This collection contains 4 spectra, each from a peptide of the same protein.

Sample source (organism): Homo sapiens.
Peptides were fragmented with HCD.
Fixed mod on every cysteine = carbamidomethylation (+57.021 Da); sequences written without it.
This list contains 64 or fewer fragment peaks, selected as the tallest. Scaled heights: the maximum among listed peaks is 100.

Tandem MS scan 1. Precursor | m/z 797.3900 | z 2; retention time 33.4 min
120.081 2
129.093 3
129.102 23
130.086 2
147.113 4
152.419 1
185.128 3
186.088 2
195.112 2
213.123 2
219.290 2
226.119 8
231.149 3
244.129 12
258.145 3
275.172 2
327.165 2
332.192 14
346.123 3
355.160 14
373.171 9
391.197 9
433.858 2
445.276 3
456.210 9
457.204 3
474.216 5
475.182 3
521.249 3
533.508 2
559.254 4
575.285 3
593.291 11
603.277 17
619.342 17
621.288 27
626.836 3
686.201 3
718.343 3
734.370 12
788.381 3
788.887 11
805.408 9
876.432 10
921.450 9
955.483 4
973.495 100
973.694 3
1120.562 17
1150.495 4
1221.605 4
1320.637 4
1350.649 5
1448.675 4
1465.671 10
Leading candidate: KDETFPAADSSIGQK, high
Marked peaks: {"imm. F": 120.081, "y1-H2O": 129.102, "y1-NH3": 130.086, "y1": 147.113, "GQ internal": 186.088, "b2-H2O": 226.119, "b2": 244.129, "y2-NH3": 258.145, "y2": 275.172, "y3": 332.192, "DET internal": 346.123, "b3-H2O": 355.160, "b3": 373.171, "y4": 445.276, "b4-H2O": 456.210, "b4": 474.216, "a5": 593.291, "b5-H2O": 603.277, "y6": 619.342, "b5": 621.288, "b6": 718.343, "y7": 734.370, "precursor-H2O^2": 788.381, "precursor-NH3^2": 788.887, "y8": 805.408, "y9": 876.432, "y10-H2O": 955.483, "y10": 973.495, "y11": 1120.562, "y12": 1221.605, "y13": 1350.649, "y14-NH3": 1448.675, "y14": 1465.671}

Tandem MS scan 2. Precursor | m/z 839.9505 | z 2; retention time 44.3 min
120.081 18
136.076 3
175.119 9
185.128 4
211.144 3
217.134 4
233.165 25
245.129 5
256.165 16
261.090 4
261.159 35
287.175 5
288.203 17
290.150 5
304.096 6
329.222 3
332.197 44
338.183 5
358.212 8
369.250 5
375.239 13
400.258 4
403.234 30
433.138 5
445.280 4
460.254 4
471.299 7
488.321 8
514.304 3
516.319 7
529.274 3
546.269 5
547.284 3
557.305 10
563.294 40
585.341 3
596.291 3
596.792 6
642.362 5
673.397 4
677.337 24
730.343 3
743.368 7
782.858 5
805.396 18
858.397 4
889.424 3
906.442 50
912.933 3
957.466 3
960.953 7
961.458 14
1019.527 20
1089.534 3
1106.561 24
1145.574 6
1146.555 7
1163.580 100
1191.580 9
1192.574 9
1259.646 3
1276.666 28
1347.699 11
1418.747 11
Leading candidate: FLAALGSLTQNPQYR, high
Marked peaks: {"imm. F": 120.081, "imm. Y": 136.076, "y1": 175.119, "LA internal": 185.128, "a2": 233.165, "LAA internal": 256.165, "b2": 261.159, "b3": 332.197, "y2": 338.183, "LAAL internal": 369.250, "a4": 375.239, "b4": 403.234, "a5": 488.321, "b5": 516.319, "y4-NH3": 546.269, "y4": 563.294, "b7-H2O": 642.362, "y5": 677.337, "y6": 805.396, "y7-NH3": 889.424, "y7": 906.442, "y8": 1019.527, "y9-NH3": 1089.534, "y9": 1106.561, "y10-H2O": 1145.574, "y10-NH3": 1146.555, "y10": 1163.580, "y11-NH3": 1259.646, "y11": 1276.666, "y12": 1347.699, "y13": 1418.747}

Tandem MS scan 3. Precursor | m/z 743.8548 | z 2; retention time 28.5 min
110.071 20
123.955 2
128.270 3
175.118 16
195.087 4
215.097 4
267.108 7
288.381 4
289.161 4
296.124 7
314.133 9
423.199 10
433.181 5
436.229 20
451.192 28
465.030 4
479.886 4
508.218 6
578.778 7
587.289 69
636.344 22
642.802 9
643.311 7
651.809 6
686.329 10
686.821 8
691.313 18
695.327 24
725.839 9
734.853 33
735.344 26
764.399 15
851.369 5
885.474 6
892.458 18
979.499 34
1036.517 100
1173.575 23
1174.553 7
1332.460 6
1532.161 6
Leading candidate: PSEHGSQQSIFNR, high
Marked peaks: {"imm. H": 110.071, "y1": 175.118, "HG internal": 195.087, "EH internal": 267.108, "y2": 289.161, "b3-H2O": 296.124, "b3": 314.133, "a4": 423.199, "b4-H2O": 433.181, "y3": 436.229, "b4": 451.192, "b5": 508.218, "y10-NH3^2": 578.778, "y10^2": 587.289, "y5": 636.344, "y11-H2O^2": 642.802, "y11^2": 651.809, "y12-NH3^2": 686.821, "y12^2": 695.327, "precursor-H2O^2": 734.853, "precursor-NH3^2": 735.344, "y6": 764.399, "b8": 851.369, "y7": 892.458, "y8": 979.499, "y9": 1036.517, "y10": 1173.575}

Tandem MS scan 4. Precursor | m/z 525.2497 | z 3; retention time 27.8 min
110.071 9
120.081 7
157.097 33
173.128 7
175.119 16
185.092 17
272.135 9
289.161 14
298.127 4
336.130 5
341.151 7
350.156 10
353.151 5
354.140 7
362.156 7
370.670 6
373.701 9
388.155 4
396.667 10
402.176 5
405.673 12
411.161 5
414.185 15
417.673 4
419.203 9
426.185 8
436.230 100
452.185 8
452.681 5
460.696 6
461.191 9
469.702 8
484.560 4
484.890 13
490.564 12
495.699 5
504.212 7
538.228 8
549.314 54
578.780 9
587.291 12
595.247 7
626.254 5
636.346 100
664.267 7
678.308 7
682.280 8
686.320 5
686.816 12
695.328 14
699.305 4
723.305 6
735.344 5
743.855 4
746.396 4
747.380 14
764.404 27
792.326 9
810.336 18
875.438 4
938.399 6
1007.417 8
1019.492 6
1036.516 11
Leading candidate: SPSEHGSQQSIFNR, high
Marked peaks: {"imm. H": 110.071, "imm. F": 120.081, "a2": 157.097, "y1": 175.119, "b2": 185.092, "y2-NH3": 272.135, "y2": 289.161, "b6^2": 298.127, "SEH-H2O internal": 336.130, "SEH internal": 354.140, "y6-H2O^2": 373.701, "b8-H2O^2": 396.667, "b8^2": 405.673, "SEHG internal": 411.161, "y3-NH3": 419.203, "y3": 436.230, "b9-H2O^2": 460.696, "b9-NH3^2": 461.191, "b9^2": 469.702, "b10-H2O^2": 504.212, "b5": 538.228, "y4": 549.314, "y10-NH3^2": 578.780, "y10^2": 587.291, "b6": 595.247, "y5": 636.346, "b7-H2O": 664.267, "b7": 682.280, "y12-H2O^2": 686.320, "y12-NH3^2": 686.816, "y12^2": 695.328, "y13-NH3^2": 735.344, "y13^2": 743.855, "y6-H2O": 746.396, "y6-NH3": 747.380, "y6": 764.404, "b8-H2O": 792.326, "b8": 810.336, "y7-NH3": 875.438, "b9": 938.399, "b10-H2O": 1007.417, "y9-NH3": 1019.492, "y9": 1036.516}

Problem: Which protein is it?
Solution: Calpain-13 (CAPN13, Q6MZZ7).

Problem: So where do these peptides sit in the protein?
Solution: KDETFPAADSSIGQK (36-50), FLAALGSLTQNPQYR (95-109), SPSEHGSQQSIFNR (495-508), PSEHGSQQSIFNR (496-508).

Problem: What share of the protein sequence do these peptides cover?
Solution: The covered part amounts to 44 of 669 residues (7%).